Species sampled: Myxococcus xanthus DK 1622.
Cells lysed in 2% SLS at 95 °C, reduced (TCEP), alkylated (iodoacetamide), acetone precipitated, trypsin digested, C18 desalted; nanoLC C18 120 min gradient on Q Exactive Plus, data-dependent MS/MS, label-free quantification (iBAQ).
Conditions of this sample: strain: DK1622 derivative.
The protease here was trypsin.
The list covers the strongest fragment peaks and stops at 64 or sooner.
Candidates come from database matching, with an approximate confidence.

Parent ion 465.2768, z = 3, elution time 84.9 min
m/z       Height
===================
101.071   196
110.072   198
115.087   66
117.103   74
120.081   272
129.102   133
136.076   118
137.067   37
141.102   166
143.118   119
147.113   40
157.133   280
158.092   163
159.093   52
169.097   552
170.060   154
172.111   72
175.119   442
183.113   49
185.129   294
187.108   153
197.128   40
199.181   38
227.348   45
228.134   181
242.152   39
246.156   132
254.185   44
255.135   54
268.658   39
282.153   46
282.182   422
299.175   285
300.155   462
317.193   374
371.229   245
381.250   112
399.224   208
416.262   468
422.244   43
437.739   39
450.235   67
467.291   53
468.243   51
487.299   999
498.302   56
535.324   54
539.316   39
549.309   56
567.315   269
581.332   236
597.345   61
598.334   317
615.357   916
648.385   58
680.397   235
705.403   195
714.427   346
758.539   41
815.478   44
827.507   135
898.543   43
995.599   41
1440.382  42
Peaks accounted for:
487.299: y5
615.357: y6
169.097: internal PA
416.262: y4
300.155: b3
175.119: y1
282.182: internal PAI
317.193: y3
714.427: y7
598.334: y6-NH3
185.129: b2
157.133: a2
567.315: b6
371.229: a4
680.397: b7
399.224: b4
101.071: Q immonium
228.134: internal VQ
141.102: internal PA-CO
158.092: y1-NH3
827.507: y8
246.156: y2
381.250: internal VPAI
498.302: y10^2+
549.309: b6-H2O
898.543: y9
995.599: y10
197.128: internal VP
242.152: internal AVA
539.316: a6
Rank 1: LADVPAIVQAVAAR
How sure: 99%
Next best: nothing close
Precursor mass error: -0.2 ppm
Protein match: Coenzyme A biosynthesis bifunctional protein CoaBC (coaBC, Q1D455)
Taxon: Myxococcus xanthus